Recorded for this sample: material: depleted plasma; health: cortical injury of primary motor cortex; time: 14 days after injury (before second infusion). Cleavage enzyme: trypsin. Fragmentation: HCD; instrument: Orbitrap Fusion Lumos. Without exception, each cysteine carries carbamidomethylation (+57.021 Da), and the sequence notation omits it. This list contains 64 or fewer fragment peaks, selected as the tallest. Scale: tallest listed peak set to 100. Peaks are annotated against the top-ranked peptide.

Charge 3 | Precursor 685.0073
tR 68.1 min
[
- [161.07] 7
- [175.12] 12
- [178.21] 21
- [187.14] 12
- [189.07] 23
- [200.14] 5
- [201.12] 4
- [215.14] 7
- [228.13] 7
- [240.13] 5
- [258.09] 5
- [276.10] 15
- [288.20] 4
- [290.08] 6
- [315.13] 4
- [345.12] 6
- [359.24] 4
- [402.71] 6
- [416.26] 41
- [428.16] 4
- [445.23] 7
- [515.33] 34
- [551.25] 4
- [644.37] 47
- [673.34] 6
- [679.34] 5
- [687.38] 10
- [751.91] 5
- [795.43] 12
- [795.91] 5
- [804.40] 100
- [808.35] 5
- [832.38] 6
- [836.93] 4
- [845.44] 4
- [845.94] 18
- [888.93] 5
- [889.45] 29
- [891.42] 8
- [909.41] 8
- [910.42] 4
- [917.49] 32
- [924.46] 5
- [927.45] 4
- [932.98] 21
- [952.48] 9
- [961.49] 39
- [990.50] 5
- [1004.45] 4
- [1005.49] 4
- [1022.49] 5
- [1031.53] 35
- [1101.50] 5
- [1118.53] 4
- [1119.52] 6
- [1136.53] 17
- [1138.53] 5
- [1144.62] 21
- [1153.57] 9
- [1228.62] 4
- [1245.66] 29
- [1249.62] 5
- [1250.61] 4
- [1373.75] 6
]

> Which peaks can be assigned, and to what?
- a2, 161.07
- y1, 175.12
- int. TL-CO, 187.14
- b2, 189.07
- int. LN-CO, 200.14
- int. TL, 215.14
- int. LN, 228.13
- b3-H2O, 258.09
- b3, 276.10
- y2, 288.20
- int. CE, 290.08
- b4-H2O, 345.12
- y3, 359.24
- y7^2, 402.71
- y4, 416.26
- y5, 515.33
- y6, 644.37
- precursor-NH3^3, 679.34
- y12^2, 687.38
- y13^2, 751.91
- y14^2, 795.43
- y7, 804.40
- b8, 808.35
- y15-H2O^2, 836.93
- y15^2, 845.94
- y16^2, 889.45
- b9, 909.41
- y8, 917.49
- y17-NH3^2, 924.46
- y17^2, 932.98
- y18-H2O^2, 952.48
- y18^2, 961.49
- b10, 1022.49
- y9, 1031.53
- b11, 1136.53
- y10, 1144.62
- y11, 1245.66
- y12, 1373.75

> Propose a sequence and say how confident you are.
* MGSSTSEKTLNICEVGAIR | 0.99

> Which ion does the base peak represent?
The signal at m/z 804.40 is annotated y7: the last 7 residues (CEVGAIR), charge 1+.